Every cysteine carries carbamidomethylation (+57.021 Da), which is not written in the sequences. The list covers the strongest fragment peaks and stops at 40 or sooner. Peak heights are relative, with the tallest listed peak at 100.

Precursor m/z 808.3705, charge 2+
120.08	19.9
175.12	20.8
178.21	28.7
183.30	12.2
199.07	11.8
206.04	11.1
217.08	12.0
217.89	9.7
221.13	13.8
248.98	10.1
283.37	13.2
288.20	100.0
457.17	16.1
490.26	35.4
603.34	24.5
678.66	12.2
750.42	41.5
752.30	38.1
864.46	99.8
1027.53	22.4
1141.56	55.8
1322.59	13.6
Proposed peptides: {"(pyro)-QFSENYNFLSDIR": "almost certain"}
Molecular formula: C73H102N18O24 | Calculated monoisotopic mass: 1614.7314 Da | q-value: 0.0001 | Protein match: rRNA biogenesis protein RRP36 (LOC113498455, A0A7E5W0Y5) | Location: 114-126 | Species: Trichoplusia ni | Precursor neutral mass: 1614.726 Da | Stretches of unproven order: Q1-E4, S10-D11
Fragment assignments: 175.12 is y1 | 288.20 is y2 | 490.26 is y4 | 603.34 is y5 | 750.42 is y6 | 864.46 is y7 | 1027.53 is y8 | 1141.56 is y9 | 752.30 is b6 | 457.17 is b4-H2O | 199.07 is int. SE-H2O | 217.08 is int. SE | 120.08 is imm(F)

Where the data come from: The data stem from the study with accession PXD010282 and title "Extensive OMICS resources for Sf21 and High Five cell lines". Species listed for the study: Spodoptera frugiperda and Trichoplusia ni. Sample conditions: strain: High Five; material: cells; extract: tryptic peptides, high pH reversed-phase prefractionated; method: MaxQuant Andromeda peak list, HCD FTMS. The peptides come from proteins digested with trypsin. Charge deconvolution was applied to those fragments whose charge was readable.